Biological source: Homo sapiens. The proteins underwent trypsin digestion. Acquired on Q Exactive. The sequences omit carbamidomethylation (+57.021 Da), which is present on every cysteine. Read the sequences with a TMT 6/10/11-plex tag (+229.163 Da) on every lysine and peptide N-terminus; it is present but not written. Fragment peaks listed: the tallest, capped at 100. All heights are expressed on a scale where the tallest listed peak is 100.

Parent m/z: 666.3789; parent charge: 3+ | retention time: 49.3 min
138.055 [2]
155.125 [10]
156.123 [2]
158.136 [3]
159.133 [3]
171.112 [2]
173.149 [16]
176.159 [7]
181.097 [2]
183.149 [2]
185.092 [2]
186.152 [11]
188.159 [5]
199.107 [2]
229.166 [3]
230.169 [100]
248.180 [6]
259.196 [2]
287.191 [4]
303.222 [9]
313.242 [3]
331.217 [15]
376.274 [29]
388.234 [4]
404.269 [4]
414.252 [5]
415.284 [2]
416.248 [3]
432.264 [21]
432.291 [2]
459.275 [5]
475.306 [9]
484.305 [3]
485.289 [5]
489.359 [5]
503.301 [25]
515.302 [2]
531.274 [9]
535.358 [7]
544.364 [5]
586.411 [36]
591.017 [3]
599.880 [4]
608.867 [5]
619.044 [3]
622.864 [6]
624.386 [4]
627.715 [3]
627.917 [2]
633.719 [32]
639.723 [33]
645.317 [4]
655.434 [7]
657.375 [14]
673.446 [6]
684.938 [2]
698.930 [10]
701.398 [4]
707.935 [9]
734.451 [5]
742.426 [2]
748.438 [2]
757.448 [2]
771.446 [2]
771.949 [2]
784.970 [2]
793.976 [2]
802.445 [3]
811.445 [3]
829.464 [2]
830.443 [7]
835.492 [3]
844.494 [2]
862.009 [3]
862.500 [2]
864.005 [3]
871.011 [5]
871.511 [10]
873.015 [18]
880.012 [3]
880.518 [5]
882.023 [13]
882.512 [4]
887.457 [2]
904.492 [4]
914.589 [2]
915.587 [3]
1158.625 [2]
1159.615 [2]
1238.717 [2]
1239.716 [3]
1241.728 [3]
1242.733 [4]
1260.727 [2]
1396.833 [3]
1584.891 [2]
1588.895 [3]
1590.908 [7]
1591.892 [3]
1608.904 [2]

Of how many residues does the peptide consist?
12 residues long.

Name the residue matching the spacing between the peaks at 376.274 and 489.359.
Measured gap 113.085 versus residue mass 113.084: a match to leucine or isoleucine (L/I).

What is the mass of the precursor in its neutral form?
1996.115 Da; that is (m/z − 1.00728) times 3.

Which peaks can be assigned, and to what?
230.169 whole tag; 303.222 a1; 331.217 b1; 376.274 y1; 404.269 a2; 414.252 b2-H2O; 432.264 b2; 475.306 a3; 485.289 b3-H2O; 489.359 y2; 503.301 b3; 535.358 y6-H3PO4²⁺; 586.411 y3; 599.880 y7-H3PO4²⁺; 622.864 b8²⁺; 633.719 parent-H3PO4³⁺; 655.434 y4-H3PO4; 657.375 b9-H3PO4²⁺; 698.930 y9-H3PO4²⁺; 701.398 b5; 734.451 y10-H3PO4²⁺; 742.426 PTEGK internal; 784.970 y11-H3PO4²⁺; 802.445 a6; 830.443 b6; 887.457 b7

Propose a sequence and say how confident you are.
TTAPTEGKS(ph)PLK (99%)

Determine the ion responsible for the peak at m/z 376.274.
Peak m/z 376.274 -> y1: the last residue (K), charge 1+.